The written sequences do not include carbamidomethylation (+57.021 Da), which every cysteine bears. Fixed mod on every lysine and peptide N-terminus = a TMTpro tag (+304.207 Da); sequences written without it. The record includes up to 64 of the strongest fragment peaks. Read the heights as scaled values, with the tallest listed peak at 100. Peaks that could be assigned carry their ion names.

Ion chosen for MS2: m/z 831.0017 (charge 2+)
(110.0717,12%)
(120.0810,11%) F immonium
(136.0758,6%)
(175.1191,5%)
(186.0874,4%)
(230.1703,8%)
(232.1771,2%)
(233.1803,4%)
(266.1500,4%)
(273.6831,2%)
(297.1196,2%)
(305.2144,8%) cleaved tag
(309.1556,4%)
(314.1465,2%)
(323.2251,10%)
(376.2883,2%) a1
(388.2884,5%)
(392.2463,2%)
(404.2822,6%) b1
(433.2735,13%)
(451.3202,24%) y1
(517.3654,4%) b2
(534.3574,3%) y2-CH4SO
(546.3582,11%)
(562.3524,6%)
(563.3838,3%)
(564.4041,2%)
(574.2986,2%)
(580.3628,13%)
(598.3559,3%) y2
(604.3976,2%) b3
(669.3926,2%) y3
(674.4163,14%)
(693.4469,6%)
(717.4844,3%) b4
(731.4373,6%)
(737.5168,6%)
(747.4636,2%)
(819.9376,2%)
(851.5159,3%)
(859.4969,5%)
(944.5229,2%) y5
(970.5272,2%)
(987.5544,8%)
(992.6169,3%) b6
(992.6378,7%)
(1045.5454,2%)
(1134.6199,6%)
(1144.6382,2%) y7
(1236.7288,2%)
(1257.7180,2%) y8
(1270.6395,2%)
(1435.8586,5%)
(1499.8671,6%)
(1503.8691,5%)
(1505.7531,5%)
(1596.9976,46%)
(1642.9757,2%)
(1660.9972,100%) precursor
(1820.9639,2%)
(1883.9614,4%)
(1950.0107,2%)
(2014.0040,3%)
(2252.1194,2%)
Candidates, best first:
1. VISLFQAM(ox)K [fairly high, 90%]
PTMs: oxidation on M8; Elemental formula: C64[13C]14H131N13[15N]4O19S; Theoretical neutral mass: 1659.9879 Da; Explained intensity: 39%; Bond coverage: 7 of 8; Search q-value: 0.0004; Protein: Plectin isoform X1 (LOC103048428, A0A9F3QTW4); Residues: 4031-4039; Observed mass: 1659.989 Da; Order not shown by the fragments: F5-Q6

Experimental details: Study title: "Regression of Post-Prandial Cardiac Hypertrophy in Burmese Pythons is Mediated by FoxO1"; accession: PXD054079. This one is from Python bivittatus. The sample: material: heart ventricle tissue; mixed: pooled feeding timepoints (TMT multiplex). The sample was digested using trypsin. Acquisition instrument: Q Exactive HF-X. The peak lists were processed by MaxQuant, which moves fragments of known charge to their 1+ m/z.